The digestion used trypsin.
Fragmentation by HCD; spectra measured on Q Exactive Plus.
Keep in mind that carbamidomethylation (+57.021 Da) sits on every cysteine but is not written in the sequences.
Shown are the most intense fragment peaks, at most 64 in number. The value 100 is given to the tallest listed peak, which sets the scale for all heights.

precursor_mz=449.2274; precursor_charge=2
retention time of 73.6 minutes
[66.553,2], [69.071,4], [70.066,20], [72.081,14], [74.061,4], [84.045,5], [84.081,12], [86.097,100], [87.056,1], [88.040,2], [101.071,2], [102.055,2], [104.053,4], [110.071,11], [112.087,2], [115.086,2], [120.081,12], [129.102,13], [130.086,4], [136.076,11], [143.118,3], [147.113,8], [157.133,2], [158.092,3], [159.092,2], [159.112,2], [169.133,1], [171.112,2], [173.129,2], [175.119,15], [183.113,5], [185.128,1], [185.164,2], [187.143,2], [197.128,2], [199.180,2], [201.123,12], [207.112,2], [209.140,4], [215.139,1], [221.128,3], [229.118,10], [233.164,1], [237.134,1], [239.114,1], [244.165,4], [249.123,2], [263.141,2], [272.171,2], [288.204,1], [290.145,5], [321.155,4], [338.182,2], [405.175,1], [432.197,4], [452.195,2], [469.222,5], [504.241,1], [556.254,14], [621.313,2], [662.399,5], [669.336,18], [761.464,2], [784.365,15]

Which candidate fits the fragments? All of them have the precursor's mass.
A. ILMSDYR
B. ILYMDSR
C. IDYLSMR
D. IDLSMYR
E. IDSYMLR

D fits best.

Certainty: 99%
Annotation: {"immonium L/I": 86.10, "immonium D": 88.04, "immonium M": 104.05, "immonium R-NH3": 112.09, "immonium Y": 136.08, "y1-NH3": 158.09, "y1": 175.12, "a2": 201.12, "b2": 229.12, "y2-NH3": 321.16, "y2": 338.18, "y3-NH3": 452.20, "y3": 469.22, "y4": 556.25, "y5": 669.34, "y6": 784.37}